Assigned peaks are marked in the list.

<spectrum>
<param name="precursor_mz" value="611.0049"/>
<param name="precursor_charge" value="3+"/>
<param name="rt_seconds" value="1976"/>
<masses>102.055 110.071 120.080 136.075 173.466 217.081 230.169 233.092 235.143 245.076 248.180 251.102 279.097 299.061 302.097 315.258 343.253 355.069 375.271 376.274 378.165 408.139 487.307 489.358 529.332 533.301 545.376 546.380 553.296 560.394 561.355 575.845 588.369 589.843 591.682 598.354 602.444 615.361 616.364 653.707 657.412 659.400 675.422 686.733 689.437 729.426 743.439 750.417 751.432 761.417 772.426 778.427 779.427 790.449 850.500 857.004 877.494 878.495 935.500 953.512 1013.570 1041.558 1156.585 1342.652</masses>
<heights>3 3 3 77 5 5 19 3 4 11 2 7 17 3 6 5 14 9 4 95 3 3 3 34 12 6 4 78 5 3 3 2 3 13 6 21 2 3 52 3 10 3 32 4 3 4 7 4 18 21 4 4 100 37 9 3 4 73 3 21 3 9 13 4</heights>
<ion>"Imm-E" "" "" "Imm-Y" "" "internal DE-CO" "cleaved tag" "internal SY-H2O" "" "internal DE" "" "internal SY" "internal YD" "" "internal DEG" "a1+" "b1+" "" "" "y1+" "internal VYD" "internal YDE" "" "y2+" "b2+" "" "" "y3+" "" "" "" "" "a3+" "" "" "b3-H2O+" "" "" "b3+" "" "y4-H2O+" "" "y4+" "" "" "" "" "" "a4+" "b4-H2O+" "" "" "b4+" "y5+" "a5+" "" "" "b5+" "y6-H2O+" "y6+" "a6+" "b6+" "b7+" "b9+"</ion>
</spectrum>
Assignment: [+229.1629]-IWSYVYDEGLK[+229.1629]
Assignment confidence: confident
Modifications: a TMT 6/10/11-plex tag on the N-terminus and a TMT 6/10/11-plex tag on K11 | Molecular formula: C82[13C]8H133N15[15N]2O23 | Monoisotopic mass: 1829.9969 Da | Bond coverage: 10 of 10 | Species: Chaetomium thermophilum | Observed mass: 1829.993 Da | Stretches of unproven order: none

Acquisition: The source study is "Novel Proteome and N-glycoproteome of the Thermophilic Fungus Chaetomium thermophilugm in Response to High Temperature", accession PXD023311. Organism of origin: Thermochaetoides thermophila. Conditions of this sample: strain: CGMCC 3.17990; material: mycelium; medium: CCM medium; time: 3 days growth; temperature: 30, 50 and 55 °C mixed in one TMT set; fraction: 8. Digestion was done with trypsin. Precursors were fragmented using HCD; instrument: Q Exactive Plus.